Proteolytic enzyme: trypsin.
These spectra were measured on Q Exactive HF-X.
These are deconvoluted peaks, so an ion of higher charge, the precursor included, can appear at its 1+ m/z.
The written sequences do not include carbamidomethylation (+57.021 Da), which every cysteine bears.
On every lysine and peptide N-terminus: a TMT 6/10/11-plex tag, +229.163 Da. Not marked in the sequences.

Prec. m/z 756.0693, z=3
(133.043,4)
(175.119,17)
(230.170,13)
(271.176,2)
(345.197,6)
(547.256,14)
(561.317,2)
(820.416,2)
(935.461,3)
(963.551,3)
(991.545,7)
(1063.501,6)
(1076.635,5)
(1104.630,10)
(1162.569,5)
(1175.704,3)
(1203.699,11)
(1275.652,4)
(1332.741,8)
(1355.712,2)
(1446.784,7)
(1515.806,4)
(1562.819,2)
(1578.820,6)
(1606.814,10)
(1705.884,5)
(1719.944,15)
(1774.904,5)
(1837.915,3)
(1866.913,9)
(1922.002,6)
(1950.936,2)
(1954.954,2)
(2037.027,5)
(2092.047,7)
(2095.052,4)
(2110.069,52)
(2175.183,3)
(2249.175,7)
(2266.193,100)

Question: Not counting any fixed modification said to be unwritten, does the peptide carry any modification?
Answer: No.

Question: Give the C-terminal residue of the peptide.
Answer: Arginine (R).

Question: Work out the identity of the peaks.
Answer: 175.12 (y1+ +R) | 561.32 (y4+ +CLL) | 820.42 (y6+ +CV) | 1063.50 (y8+ +EN) | 1162.57 (y9+ +V) | 1275.65 (y10+ +L) | 1719.94 (y12+ +SK) | 1922.00 (y14+ +SD) | 345.20 (b1+ +D) | 547.26 (b3+ +SD) | 991.55 (b5+ +SK) | 1104.63 (b6+ +L) | 1203.70 (b7+ +V) | 1332.74 (b8+ +E) | 1446.78 (b9+ +N) | 1606.81 (b10+ +C) | 1705.88 (b11+ +V) | 271.18 (y2-NH3+) | 963.55 (a5+) | 1076.64 (a6+) | 1175.70 (a7+) | 1578.82 (a10+) | 2266.19 (parent+) | 133.04 (imm. C(cam)) | 230.17 (cleaved tag)

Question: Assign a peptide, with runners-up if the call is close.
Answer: DSDSKLVENCVCLLR - confident